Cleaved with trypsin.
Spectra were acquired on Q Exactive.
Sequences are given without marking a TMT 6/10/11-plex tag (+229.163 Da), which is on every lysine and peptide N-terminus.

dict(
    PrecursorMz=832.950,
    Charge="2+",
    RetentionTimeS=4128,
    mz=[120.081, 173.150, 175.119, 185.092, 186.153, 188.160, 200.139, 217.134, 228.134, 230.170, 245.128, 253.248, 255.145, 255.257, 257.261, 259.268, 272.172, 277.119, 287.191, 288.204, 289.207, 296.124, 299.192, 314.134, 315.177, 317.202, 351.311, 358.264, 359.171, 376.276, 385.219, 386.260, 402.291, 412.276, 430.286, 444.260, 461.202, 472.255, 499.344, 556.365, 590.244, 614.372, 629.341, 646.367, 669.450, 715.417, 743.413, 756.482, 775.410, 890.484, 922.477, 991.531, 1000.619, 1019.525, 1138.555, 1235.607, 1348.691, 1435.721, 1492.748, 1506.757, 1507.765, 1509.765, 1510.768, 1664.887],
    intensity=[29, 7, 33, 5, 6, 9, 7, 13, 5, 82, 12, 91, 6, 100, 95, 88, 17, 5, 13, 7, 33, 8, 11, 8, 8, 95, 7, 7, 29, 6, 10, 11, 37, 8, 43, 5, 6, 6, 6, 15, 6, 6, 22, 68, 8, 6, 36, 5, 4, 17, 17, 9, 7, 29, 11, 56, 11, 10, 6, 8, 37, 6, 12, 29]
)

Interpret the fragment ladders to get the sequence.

The uncharged mass of the precursor at m/z 832.950 (2+) is 1663.885 Da.

y series, C-terminal end first, starting from the mass of water plus a proton (19.018):
y1 175.119: +156.101 = R
y2 288.204: +113.085 = L/I
y? 646.367: +358.163 = an unresolved gap
y? 775.410: +129.043 = E
y? 922.477: +147.067 = F
y? 1138.555: +216.078 = a gap that fits C + L/I, or D + T, or E + S (order open)
y? 1235.607: +97.052 = P
y? 1348.691: +113.084 = L/I
Remaining mass between the last y ion and MH+: 316.20 = S with the terminal +229.16

b ladder, starting at 1.007 for a proton, read from the N-terminus:
b1 317.202: +316.195 = S with the terminal +229.16
b2 430.286: +113.084 = L/I
b4 614.372: +184.086 = a gap that fits P + S (order open)
b5 743.413: +129.041 = E
b6 890.484: +147.071 = F
b7 1019.525: +129.041 = E

From b 614.372, y 1138.555 and the neutral mass: 87.03 = S

Result: SLPSEFE[gap 358.163]LR, incomplete where a mass is shown. L stands for leucine or isoleucine, which have the same mass.

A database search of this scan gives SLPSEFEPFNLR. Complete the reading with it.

The gap of 358.163 is PFN, calculated 358.164.
Its calculated mass is 1663.877 Da, and the precursor gives 1663.885.

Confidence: 99%
Peak annotations: y1 (175.119), y2 (288.204), y5 (646.367), y6 (775.410), y7 (922.477), y9 (1138.555), y10 (1235.607), y11 (1348.691), b1 (317.202), b2 (430.286), b4 (614.372), b5 (743.413), b6 (890.484), b7 (1019.525), y3-NH3 (385.219), y5-NH3 (629.341), b2-H2O (412.276), a1 (289.207), a2 (402.291), a3 (499.344), a5 (715.417), a7 (991.531), prec (1664.887), int. PS (185.092), int. NL-CO (200.139), int. PF-CO (217.134), int. NL (228.134), int. PF (245.128), int. EF (277.119), int. PSE-H2O (296.124), int. PSE (314.134), int. PFN (359.171), int. PSEF (461.202), int. PFNL (472.255), int. PSEFE (590.244), imm(F) (120.081), tag ion (230.170)